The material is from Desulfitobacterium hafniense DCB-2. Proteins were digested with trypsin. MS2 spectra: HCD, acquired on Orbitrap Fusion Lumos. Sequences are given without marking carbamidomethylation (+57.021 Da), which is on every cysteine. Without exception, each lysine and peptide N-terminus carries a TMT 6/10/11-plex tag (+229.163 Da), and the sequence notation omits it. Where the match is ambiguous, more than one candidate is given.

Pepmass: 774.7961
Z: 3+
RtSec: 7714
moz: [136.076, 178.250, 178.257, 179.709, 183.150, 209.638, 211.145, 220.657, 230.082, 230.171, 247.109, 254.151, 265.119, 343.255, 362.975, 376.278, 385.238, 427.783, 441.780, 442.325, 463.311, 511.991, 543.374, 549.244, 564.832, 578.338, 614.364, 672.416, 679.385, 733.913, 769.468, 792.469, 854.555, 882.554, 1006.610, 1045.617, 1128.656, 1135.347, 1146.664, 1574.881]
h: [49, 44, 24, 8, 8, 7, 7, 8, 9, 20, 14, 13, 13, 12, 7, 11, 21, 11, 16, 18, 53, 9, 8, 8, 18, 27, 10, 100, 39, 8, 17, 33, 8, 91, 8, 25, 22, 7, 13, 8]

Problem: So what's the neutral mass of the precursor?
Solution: Taking the proton mass 1.00728 off the m/z and then multiplying by 3 gives 2321.366 Da.

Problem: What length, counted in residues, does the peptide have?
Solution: 17 residues.

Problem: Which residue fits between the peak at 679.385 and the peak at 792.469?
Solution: A gap of 113.084 fits leucine or isoleucine (L/I), residue mass 113.084.

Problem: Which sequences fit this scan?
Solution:
1. IVTEPIYTVATLLTDSK | 0.99

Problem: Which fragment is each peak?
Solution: Imm-Y at 136.076, PI-CO internal at 183.150, PI internal at 211.145, tag ion at 230.171, YT-H2O internal at 247.109, YT internal at 265.119, b1 at 343.255, y1 at 376.278, b2 at 442.325, y2 at 463.311, b3 at 543.374, y3 at 578.338, b4 at 672.416, y4 at 679.385, b5 at 769.468, y5 at 792.469, a6 at 854.555, b6 at 882.554, y7 at 1006.610, b7 at 1045.617, b8-H2O at 1128.656, b8 at 1146.664